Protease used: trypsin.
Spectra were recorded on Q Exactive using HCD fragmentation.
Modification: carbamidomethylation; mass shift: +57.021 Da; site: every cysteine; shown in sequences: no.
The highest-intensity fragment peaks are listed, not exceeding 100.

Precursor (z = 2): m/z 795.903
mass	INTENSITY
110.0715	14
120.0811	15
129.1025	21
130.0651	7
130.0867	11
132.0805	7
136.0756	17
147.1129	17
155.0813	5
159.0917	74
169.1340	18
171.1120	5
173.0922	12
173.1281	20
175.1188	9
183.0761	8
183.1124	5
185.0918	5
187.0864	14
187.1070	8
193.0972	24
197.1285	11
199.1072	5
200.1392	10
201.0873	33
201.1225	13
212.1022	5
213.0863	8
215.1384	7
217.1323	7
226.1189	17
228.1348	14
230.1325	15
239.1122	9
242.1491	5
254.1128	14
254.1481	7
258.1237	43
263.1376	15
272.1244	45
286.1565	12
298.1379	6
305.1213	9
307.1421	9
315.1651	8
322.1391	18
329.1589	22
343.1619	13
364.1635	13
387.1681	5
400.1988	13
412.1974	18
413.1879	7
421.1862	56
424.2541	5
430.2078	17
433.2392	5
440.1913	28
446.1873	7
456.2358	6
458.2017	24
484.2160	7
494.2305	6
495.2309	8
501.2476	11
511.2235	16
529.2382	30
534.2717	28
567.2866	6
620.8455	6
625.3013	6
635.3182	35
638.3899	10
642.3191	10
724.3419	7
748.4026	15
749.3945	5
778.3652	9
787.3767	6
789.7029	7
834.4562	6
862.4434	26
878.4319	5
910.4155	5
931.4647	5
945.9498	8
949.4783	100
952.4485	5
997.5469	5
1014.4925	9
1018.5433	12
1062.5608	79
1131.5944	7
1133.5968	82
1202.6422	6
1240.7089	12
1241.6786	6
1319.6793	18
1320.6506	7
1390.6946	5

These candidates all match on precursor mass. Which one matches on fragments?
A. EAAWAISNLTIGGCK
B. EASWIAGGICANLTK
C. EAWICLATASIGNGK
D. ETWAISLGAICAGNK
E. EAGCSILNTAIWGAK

EAAWAISNLTIGGCK (A).

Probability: 0.99
Fragment assignments:
129.10	y1-H2O
130.09	y1-NH3
147.11	y1
159.09	imm(W)
171.11	int(IG)
173.09	a2
173.13	int(IS-CO)
183.08	b2-H2O
183.11	int(IS-H2O)
197.13	int(LT-H2O)
200.14	int(NL-CO)
201.09	b2
201.12	int(IS)
215.14	int(LT)
228.13	int(NL)
254.11	b3-H2O
258.12	int(AW)
272.12	b3
307.14	y2
315.17	int(ISN)
329.16	int(AAW)
364.16	y3
400.20	int(AAWA)
421.19	y4
430.21	a4
440.19	b4-H2O
458.20	b4
501.25	a5
511.22	b5-H2O
529.24	b5
534.27	y5
635.32	y6
642.32	b6
748.40	y7
862.44	y8
931.46	y9-H2O
949.48	y9
1062.56	y10
1133.60	y11
1319.68	y12